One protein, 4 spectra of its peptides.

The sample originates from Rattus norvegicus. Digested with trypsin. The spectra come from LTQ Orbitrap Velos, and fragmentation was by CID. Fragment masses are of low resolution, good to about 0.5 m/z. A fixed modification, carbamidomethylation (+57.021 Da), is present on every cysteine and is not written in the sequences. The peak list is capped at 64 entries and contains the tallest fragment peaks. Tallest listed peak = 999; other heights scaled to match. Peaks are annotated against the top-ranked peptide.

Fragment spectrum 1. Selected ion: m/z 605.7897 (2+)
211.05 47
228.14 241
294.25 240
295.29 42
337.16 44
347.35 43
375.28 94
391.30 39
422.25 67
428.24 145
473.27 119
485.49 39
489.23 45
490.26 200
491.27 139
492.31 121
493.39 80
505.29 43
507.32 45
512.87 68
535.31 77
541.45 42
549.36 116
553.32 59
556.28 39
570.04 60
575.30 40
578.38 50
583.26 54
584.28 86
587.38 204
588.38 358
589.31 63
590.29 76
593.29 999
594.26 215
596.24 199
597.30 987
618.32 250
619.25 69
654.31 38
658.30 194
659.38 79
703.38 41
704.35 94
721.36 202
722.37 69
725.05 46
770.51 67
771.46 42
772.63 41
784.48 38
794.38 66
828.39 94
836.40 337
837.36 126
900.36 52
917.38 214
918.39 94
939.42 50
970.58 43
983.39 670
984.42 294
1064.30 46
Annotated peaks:
294.25 → y2 +FK
593.29 → y5 +PSD
721.36 → y6 +Q
836.40 → y7 +D
983.39 → y8 +F
549.36 → y9 2+ +N
228.14 → b2 +LN
375.28 → b3 +F
490.26 → b4 +D
618.32 → b5 +Q
917.38 → b8 +PSD
391.30 → y3-H2O
575.30 → y5-H2O
703.38 → y6-H2O
704.35 → y6-NH3
211.05 → b2-NH3
473.27 → b4-NH3
784.48 → b7-H2O
900.36 → b8-NH3
347.35 → a3
590.29 → a5
594.26 → y5 isotope
619.25 → b5 isotope
722.37 → y6 isotope
837.36 → y7 isotope
918.39 → b8 isotope
984.42 → y8 isotope
Likeliest peptide: LNFDQPSDFK (almost certain, 99%)

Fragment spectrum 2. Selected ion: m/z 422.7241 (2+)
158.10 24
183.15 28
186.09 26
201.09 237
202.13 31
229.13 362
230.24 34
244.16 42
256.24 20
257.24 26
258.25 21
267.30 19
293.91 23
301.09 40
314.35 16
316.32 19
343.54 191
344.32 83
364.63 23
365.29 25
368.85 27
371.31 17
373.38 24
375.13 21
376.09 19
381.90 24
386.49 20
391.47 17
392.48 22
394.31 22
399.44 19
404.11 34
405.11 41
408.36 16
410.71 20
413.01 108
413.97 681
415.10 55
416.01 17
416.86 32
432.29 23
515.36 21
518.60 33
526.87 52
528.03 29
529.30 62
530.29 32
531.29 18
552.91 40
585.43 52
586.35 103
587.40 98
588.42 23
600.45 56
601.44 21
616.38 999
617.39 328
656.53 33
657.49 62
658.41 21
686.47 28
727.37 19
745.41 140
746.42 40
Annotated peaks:
244.16 → y2 +PK
301.09 → y3 +G
529.30 → y5 +DL
616.38 → y6 +S
745.41 → y7 +E
229.13 → b2 +VE
201.09 → a2
413.97 → parent-H2O 2+
617.39 → y6 isotope
746.42 → y7 isotope
Likeliest peptide: VESDLGPK (almost certain, 99%)

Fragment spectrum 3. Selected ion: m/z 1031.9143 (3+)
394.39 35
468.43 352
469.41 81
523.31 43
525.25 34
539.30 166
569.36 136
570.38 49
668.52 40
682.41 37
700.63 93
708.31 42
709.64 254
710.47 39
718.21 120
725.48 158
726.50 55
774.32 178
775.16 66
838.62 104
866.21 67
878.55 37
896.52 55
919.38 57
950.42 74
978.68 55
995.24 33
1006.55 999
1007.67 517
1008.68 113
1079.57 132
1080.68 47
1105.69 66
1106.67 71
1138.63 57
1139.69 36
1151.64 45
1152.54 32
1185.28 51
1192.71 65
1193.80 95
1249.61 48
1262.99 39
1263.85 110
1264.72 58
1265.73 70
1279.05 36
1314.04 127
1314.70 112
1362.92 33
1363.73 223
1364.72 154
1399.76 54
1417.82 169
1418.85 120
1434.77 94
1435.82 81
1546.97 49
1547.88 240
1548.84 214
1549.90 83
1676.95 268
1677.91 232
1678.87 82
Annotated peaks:
468.43 → y4
569.36 → y5 +T
668.52 → y6 +V
725.48 → y7 +G
838.62 → y8 +L
1006.55 → y10 +PA
1105.69 → y11 +V
1192.71 → y12 +S
1249.61 → y13 +G
1417.82 → y15 +PA
709.64 → y15 2+
1546.97 → y16 +E
866.21 → y18 2+ +AI
539.30 → b6
1151.64 → b12
1264.72 → b13 +L
1363.73 → b14 +V
1434.77 → b15 +A
718.21 → b15 2+
1547.88 → b16 +I
1676.95 → b17 +E
995.24 → b21 2+
1185.28 → b25 2+
1314.04 → b28 2+ +GVT
1399.76 → y15-H2O
774.32 → b16 2+ or y16 2+
469.41 → y4 isotope
570.38 → y5 isotope
726.50 → y7 isotope
1007.67 → y10 isotope
1152.54 → b12 isotope
1364.72 → b14 isotope
1418.85 → y15 isotope
1435.82 → b15 isotope
1548.84 → b16 isotope
1677.91 → b17 isotope
Likeliest peptide: VEGGPVPLESSVLVAIEPAGSVPALGVTPPVR (almost certain, 99%)

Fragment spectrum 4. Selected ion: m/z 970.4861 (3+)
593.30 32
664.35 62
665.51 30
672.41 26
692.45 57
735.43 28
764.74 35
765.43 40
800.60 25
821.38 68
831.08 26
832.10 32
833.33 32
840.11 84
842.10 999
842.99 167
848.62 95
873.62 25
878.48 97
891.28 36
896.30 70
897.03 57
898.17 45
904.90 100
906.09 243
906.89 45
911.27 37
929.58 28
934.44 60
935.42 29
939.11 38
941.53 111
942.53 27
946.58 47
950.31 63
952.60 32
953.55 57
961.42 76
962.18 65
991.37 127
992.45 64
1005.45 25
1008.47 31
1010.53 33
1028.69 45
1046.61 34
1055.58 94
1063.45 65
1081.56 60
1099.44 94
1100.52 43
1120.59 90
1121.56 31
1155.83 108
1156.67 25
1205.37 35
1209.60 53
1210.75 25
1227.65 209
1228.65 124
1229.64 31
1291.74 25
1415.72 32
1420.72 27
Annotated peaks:
593.30 → y4
692.45 → y5 +V
821.38 → y6 +E
934.44 → y7 +L
1005.45 → y8 +A
842.10 → y16 2+
906.09 → y17 2+ +Q
941.53 → y18 2+ +A
991.37 → y19 2+ +V
1055.58 → y20 2+ +E
1155.83 → y22 2+ +SL
800.60 → b9
929.58 → b10 +E
1028.69 → b11 +V
1099.44 → b12 +A
1227.65 → b13 +Q
1010.53 → b11-H2O
1081.56 → b12-H2O
1209.60 → b13-H2O
935.42 → y7 isotope
1100.52 → b12 isotope
1210.75 → b13-H2O isotope
1228.65 → b13 isotope
Likeliest peptide: AASISAVSLEVAQPGPSGGPQALEVEECR (almost certain, 99%)

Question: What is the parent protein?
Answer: Heparan sulfate proteoglycan 2 (Hspg2, F1LTJ5).